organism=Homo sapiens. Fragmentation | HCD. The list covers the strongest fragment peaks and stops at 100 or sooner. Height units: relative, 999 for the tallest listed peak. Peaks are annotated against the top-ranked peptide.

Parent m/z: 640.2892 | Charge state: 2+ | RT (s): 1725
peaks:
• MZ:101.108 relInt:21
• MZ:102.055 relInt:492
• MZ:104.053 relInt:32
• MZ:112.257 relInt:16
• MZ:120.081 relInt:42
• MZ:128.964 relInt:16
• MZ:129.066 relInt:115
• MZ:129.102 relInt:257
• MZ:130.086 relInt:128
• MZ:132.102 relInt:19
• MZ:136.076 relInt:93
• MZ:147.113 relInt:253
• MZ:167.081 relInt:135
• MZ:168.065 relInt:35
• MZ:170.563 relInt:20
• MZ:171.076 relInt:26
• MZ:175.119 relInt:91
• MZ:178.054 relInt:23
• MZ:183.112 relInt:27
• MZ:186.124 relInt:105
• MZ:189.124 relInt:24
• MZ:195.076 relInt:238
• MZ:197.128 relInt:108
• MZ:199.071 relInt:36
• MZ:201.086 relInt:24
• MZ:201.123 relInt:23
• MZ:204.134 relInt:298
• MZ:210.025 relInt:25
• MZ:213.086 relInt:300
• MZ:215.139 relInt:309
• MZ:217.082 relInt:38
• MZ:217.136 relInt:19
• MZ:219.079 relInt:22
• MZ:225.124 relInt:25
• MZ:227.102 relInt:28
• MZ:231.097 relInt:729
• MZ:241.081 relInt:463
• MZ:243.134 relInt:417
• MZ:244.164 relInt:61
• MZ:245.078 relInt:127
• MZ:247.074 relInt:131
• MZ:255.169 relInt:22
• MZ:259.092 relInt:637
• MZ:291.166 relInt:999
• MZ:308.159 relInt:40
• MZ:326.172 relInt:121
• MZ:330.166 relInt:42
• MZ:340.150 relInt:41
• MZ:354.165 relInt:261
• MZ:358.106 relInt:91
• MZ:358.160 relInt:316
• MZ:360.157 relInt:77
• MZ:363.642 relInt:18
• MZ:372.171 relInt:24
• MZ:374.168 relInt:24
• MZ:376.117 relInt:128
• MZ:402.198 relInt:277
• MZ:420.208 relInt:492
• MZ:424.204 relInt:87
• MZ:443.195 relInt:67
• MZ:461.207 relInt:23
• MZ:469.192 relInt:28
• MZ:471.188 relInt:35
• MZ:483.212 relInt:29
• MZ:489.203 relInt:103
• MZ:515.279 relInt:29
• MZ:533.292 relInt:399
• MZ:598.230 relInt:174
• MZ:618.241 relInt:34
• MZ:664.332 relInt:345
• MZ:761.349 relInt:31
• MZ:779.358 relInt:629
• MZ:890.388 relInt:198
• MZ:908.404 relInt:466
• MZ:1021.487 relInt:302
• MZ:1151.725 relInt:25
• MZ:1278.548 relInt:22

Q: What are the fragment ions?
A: 147.113 = y(1) +K | 204.134 = y(2) +G | 291.166 = y(3) +S | 420.208 = y(4) +E | 533.292 = y(5) +L | 664.332 = y(6) +M | 779.358 = y(7) +D | 908.404 = y(8) +E | 1021.487 = y(9) +L | 259.092 = b(2) +EE | 129.102 = y(1)-H2O | 130.086 = y(1)-NH3 | 186.124 = y(2)-H2O | 402.198 = y(4)-H2O | 515.279 = y(5)-H2O | 761.349 = y(7)-H2O | 890.388 = y(8)-H2O | 241.081 = b(2)-H2O | 354.165 = b(3)-H2O | 483.212 = b(4)-H2O | 598.230 = b(5)-H2O | 102.055 = a(1) | 231.097 = a(2) | 199.071 = int. ES-H2O | 215.139 = int. EL-CO | 217.082 = int. ES | 219.079 = int. DM-CO | 225.124 = int. EL-H2O | 243.134 = int. EL | 245.078 = int. ED | 247.074 = int. DM | 330.166 = int. LES | 340.150 = int. LED-H2O | 358.106 = int. EDM-H2O | 358.160 = int. LED | 360.157 = int. DML | 376.117 = int. EDM | 461.207 = int. MLES | 489.203 = int. LEDM | 101.108 = K immonium | 104.053 = M immonium

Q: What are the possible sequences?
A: EELEDMLESGK (0.99)